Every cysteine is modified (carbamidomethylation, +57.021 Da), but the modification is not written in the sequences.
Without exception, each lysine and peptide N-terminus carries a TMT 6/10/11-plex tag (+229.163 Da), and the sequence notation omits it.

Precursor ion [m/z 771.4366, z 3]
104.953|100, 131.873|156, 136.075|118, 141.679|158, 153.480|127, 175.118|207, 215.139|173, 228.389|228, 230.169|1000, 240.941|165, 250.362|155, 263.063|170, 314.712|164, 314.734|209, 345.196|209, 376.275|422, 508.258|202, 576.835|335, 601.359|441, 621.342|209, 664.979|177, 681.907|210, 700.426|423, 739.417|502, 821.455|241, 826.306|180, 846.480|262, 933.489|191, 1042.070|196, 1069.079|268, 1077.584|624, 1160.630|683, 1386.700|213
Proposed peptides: {"DYISSKPLETGSEAK": 0.99}
Modifications: only the fixed ones | Formula: C94[13C]12H173N20[15N]3O33 | Intensity explained: 45% | Protein match: START domain-containing protein (STARD7, A0ABI7YE29) | Protein positions: 336-350 | Residues the ladder does not order: S4-K6, P7-L8, T10-E13
Interpreted peaks:
136.075,imm. Y
230.169,tag ion
345.196,b(1)
376.275,y(1)
508.258,b(2)
576.835,b(6)²⁺
621.342,b(3)
681.907,b(8)²⁺
821.455,y(6)
846.480,y(12)²⁺
933.489,b(13)²⁺
1160.630,y(9)

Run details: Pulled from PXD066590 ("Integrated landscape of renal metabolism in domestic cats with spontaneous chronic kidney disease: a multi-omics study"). The sample material stems from Felis catus. Sample details: material: kidney cortex. Protease: trypsin. Instrument = Orbitrap Fusion Lumos.